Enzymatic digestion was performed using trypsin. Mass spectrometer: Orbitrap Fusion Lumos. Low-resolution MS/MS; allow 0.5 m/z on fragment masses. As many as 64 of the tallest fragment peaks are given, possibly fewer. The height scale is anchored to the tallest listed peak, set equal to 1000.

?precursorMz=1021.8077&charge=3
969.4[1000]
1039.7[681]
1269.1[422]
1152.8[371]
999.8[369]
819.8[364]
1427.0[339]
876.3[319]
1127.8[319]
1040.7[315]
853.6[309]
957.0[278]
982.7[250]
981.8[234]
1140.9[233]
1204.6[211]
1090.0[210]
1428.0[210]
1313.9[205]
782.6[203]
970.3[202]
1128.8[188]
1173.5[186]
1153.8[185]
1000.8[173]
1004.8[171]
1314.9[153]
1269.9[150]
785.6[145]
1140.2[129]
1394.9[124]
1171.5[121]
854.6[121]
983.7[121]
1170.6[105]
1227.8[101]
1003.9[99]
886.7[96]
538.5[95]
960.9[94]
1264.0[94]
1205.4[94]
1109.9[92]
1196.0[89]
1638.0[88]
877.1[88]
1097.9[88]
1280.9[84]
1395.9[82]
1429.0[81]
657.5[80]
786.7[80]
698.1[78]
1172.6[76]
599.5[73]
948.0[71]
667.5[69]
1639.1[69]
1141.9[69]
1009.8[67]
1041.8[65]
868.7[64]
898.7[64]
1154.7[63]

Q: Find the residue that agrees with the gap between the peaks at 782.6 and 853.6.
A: The residue mass of alanine (A) is 71.0, which matches the gap of 71.0.

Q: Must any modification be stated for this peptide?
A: No, there is none to report.

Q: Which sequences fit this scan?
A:
- IEDAVEQTIQWLDQNQLGEADEFEDK - 99%

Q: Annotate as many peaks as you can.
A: 538.5 [y4] | 657.5 [b6] | 667.5 [y5] | 698.1 [y12 2+] | 782.6 [y6] | 785.6 [b7] | 786.7 [b7 13C] | 819.8 [y14 2+] | 853.6 [y7] | 854.6 [y7 13C] | 868.7 [b8-H2O] | 876.3 [y15 2+] | 886.7 [b8] | 969.4 [y16 2+] | 981.8 [b9-H2O] | 982.7 [y8] | 983.7 [y8 13C] | 999.8 [b9] | 1000.8 [b9 13C] | 1039.7 [y9] | 1040.7 [y9 13C] | 1090.0 [y18 2+] | 1109.9 [b10-H2O] | 1127.8 [b10] | 1128.8 [b10 13C] | 1140.2 [y19 2+] | 1152.8 [y10] | 1153.8 [y10 13C] | 1264.0 [b22 2+] | 1280.9 [y11] | 1313.9 [b11] | 1314.9 [b11 13C] | 1394.9 [y12] | 1395.9 [y12 13C] | 1427.0 [b12] | 1428.0 [b12 13C] | 1638.0 [y14] | 1639.1 [y14 13C]

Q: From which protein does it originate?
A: Uncharacterized protein (SELMODRAFT_187834, D8RBE2), residues 574 to 599.

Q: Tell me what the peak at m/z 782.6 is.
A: At m/z 782.6: y6, corresponding to the last 6 residues (DEFEDK), charge 1+.

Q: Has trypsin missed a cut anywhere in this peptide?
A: Zero.

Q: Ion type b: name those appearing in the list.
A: b6, b7, b8, b9, b10, b11, b12 and b22.